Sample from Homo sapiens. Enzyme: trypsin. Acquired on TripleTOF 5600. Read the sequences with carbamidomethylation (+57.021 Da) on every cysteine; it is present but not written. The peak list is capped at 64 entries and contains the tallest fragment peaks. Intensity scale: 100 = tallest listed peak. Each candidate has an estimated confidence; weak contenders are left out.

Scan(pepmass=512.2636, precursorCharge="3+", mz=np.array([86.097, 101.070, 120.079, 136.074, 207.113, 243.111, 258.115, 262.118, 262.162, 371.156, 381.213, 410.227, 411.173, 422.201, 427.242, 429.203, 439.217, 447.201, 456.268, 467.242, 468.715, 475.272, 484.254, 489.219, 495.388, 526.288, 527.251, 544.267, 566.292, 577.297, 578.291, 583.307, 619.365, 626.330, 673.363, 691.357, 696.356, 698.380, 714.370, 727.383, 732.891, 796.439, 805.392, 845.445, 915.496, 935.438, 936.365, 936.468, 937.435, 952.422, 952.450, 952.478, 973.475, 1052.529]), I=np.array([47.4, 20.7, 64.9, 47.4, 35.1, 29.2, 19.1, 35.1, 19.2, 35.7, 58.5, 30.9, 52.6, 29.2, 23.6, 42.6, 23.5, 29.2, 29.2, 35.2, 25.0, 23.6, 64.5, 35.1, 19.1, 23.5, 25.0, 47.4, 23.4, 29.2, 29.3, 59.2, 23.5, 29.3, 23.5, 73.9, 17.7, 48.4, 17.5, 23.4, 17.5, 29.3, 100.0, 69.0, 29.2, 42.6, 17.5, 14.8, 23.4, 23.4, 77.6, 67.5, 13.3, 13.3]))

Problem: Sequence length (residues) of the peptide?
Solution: It contains 13 residues.

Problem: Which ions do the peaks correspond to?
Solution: 86.097 imm(L/I), 101.070 imm(Q), 120.079 imm(F), 136.074 imm(Y), 243.111 b3, 381.213 y3, 484.254 b5, 527.251 y4-NH3, 544.267 y4, 566.292 b6-NH3, 691.357 y5, 805.392 y6, 935.438 y7-NH3, 952.450 y7, 973.475 b9-H2O

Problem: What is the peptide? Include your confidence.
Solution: GGQQLVFNFYSFK
Confidence in the match: strong
Alternative assignments: none

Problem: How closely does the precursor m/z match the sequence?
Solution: The error is +4.8 ppm relative to the theoretical m/z of 512.2611.

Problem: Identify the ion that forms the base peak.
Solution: You are looking at y6 at m/z 805.392, which corresponds to the last 6 residues (NFYSFK), charge 1+.

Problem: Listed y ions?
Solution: y3, y4, y5, y6 and y7.